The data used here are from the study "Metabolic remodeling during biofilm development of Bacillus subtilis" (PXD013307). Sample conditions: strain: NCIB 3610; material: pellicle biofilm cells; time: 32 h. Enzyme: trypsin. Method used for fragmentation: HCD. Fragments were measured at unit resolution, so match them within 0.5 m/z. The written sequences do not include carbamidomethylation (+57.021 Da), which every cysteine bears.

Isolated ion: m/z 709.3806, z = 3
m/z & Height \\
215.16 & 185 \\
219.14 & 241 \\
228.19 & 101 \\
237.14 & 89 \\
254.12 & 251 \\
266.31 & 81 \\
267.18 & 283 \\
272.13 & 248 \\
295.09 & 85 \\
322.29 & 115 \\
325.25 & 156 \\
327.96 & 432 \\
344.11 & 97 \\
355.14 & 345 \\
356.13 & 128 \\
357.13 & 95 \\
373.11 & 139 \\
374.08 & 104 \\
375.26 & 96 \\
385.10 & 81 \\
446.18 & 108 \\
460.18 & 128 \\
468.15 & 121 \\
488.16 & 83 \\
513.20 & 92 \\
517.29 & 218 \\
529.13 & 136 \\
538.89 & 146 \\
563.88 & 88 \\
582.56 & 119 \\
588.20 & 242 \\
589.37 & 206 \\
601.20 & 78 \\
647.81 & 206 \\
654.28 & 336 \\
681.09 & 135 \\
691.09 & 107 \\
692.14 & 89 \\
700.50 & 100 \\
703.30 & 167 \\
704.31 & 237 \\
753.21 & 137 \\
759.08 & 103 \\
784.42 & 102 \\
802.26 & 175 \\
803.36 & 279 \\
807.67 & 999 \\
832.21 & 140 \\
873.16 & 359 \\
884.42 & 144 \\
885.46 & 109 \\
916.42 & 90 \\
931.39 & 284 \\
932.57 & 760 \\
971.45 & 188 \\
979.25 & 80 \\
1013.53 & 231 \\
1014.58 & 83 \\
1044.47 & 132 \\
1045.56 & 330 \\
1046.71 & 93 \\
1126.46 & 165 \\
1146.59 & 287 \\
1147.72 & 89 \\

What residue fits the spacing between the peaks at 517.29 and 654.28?
Observed 136.99, residue mass 137.06, matched to histidine (H).

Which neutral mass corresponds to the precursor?
The calculation (m/z − 1.00728) × 3 returns 2125.120 Da.

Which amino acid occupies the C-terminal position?
Arginine [R].

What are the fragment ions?
mz,ion
327.96,y6++
446.18,y4+
513.20,b5+
517.29,y5+
563.88,y10++
654.28,y6+
681.09,y12++
753.21,y7+
759.08,y14++
807.67,y15++
873.16,y16++
884.42,y8+
971.45,y18++
1013.53,y9+
1014.58,y9+ 13C
1126.46,y10+

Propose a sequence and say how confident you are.
GKPVMPGVAYLEMVHAAVTR (prob. 99%)

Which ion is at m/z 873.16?
The signal at m/z 873.16 corresponds to y16++, namely the last 16 residues (MPGVAYLEMVHAAVTR), charge 2+.

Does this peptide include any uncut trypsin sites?
None.

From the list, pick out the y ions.
y4, y5, y6, y7, y8, y9, y10, y12, y14, y15, y16 and y18.